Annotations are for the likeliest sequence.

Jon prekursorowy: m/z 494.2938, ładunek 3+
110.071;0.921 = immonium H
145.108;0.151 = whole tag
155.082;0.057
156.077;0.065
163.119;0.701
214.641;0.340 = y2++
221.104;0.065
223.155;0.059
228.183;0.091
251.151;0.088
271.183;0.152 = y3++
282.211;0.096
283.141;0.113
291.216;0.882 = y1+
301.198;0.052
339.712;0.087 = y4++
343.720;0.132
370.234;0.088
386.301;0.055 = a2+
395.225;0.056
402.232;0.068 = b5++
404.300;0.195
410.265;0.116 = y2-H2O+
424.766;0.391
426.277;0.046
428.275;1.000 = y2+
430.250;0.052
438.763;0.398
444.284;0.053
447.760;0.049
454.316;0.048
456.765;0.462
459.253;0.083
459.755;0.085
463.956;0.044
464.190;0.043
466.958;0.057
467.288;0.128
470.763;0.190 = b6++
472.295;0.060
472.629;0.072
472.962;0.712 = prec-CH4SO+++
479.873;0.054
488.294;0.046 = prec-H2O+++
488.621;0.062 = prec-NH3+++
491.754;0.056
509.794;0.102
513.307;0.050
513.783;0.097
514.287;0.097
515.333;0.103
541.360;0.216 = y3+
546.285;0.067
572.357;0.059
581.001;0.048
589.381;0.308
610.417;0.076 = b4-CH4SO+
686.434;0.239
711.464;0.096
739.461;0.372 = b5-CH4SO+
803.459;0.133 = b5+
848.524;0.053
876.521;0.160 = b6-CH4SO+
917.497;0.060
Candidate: [+144.1021]-RILM[+15.9949]EHIHK[+144.1021], probability 0.95
PTMs: an iTRAQ 4-plex tag on the N-terminus, oxidation on M4 and an iTRAQ 4-plex tag on K9
Calculated mass: 1479.8588 Da
Mass error: +0.5 ppm
Share of listed intensity explained: 51%
Bond coverage: 4 of 8
Species: Homo sapiens

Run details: The biological source of the sample is Homo sapiens. Quantitative proteomics comparing a metastatic clone of the colorectal cancer cell line HCT116 with its non-metastatic parent clone. Samples were iTRAQ 4-plex labelled (metastatic: 116/117. Sample details: strain: HCT116; material: cells; health: colorectal cancer; itraq mix: metastatic clone (116, 117) vs non-metastatic parent clone (114, 115). The proteins had been digested by trypsin. The data come from LTQ Orbitrap Velos.